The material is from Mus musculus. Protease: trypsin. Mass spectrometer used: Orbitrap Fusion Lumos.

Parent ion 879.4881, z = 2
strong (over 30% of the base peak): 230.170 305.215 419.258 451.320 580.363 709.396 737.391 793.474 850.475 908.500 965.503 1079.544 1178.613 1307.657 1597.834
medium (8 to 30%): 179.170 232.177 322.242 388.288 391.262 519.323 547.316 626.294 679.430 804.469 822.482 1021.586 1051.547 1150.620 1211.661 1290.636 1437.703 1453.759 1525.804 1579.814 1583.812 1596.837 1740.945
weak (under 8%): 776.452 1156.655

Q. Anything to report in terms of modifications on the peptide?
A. Yes. Modification(s): a TMTpro tag on the N-terminus, oxidation to kynurenine on W3 and a TMTpro tag on K9.

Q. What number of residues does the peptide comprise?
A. 9 amino acid residues.

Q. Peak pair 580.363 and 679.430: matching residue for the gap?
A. Gap 99.067: valine (V), residue mass 99.068.

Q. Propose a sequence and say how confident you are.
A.
* (+304.21)-NQW(+3.99)IDNVEK(+304.21) (prob. 90%)

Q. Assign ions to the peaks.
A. y1+ 451.320, b5+ 965.503, b6+ 1079.544, y4+ 793.474, y2+ 580.363, b3+ 737.391, b1+ 419.258, a3+ 709.396, y5+ 908.500, b7+ 1178.613, whole tag 305.215, b4+ 850.475, b8+ 1307.657, y3+ 679.430, b2+ 547.316, y6+ 1021.586, a4+ 822.482, a6+ 1051.547, a7+ 1150.620, a2+ 519.323, a1+ 391.262, y7+ 1211.661, b8-NH3+ 1290.636, y4-NH3+ 776.452

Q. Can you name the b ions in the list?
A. b1, b2, b3, b4, b5, b6, b7 and b8.

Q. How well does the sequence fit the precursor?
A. Calculated m/z: 879.4875; error: +0.7 ppm.

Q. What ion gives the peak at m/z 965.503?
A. The m/z 965.503 peak is b5+, meaning the first 5 residues (NQWID), charge 1+.

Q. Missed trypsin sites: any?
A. Missed cleavages: none.